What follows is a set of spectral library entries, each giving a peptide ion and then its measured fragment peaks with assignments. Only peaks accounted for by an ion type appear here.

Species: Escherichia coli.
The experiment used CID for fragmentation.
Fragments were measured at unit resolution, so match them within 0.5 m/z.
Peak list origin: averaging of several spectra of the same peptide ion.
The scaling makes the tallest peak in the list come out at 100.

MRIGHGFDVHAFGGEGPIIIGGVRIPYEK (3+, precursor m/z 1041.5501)
-----
536.30=23 (y4)
611.50=17 (b11²⁺)
685.20=20 (b12²⁺)
713.60=19 (b13²⁺)
756.80=16 (y14²⁺)
805.40=15 (y6)
806.50=53 (b15²⁺)
835.10=29 (b16²⁺)
914.50=100 (b8)
915.50=32 (b8 13C)
940.40=48 (b18²⁺)
951.70=17 (y18²⁺)
961.60=24 (y8)
993.30=43 (b28³⁺)
996.70=70 (b19²⁺)
1013.50=27 (b9)
1018.60=65 (y9)
1019.60=32 (y9 13C)
1105.10=45 (y21²⁺)
1110.30=15 (b22²⁺)
1131.70=42 (y10)
1150.60=19 (b10)
1237.80=37 (b24²⁺)
1244.80=28 (y11)
1245.80=17 (y11 13C)
1294.40=48 (b25²⁺)
1418.30=16 (y27²⁺)
1489.20=22 (b28²⁺)
1511.90=32 (y14)
1512.80=17 (y14 13C)
-----
Conf.: 0.99